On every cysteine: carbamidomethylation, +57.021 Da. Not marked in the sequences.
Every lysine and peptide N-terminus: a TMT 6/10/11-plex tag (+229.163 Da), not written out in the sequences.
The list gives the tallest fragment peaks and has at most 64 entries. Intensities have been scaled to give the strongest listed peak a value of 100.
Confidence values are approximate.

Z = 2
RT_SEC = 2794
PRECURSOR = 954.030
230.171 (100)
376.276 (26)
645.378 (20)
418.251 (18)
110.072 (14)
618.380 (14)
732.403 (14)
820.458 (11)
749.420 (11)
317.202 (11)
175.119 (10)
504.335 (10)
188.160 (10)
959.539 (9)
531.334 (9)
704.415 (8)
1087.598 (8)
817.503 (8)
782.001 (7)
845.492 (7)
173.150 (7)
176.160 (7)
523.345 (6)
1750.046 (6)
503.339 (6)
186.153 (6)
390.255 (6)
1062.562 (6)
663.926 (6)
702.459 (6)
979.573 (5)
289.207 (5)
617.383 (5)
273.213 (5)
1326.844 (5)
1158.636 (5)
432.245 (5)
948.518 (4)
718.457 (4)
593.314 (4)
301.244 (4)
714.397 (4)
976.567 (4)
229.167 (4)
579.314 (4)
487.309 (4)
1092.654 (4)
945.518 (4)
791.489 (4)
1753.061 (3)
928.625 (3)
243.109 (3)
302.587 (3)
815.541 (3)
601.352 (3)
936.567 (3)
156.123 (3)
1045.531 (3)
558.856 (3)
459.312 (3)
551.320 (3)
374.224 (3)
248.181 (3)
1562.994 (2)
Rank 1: STLNSLNQAMNQK 0.99
PTMs: only the fixed ones; Monoisotopic mass: 1906.0348 Da; Share of listed intensity explained: 67%; Bonds covered: 12 of 12; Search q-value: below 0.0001; Measured neutral mass: 1906.045 Da
Interpreted peaks:
mz,ion
230.17,whole tag
376.28,y1
645.38,b4
418.25,b2
618.38,y3
732.40,b5
820.46,y5
749.42,y4
317.20,b1
504.34,y2
959.54,b7
531.33,b3
704.42,a5
1087.60,b8
817.50,a6
845.49,b6
503.34,a3
390.26,a2
1062.56,y7
289.21,a1
617.38,a4
1158.64,b9
948.52,y6
714.40,b5-H2O
487.31,y2-NH3
945.52,precursor-NH3²⁺
243.11,int(NQ)
601.35,y3-NH3
1045.53,y7-NH3

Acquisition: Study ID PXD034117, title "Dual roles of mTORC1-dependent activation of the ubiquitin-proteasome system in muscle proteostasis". Sample source (organism): Mus musculus. Recorded for this sample: material: skeletal muscle. The peptides result from digestion with trypsin. The experiment used Q Exactive HF as its mass spectrometer.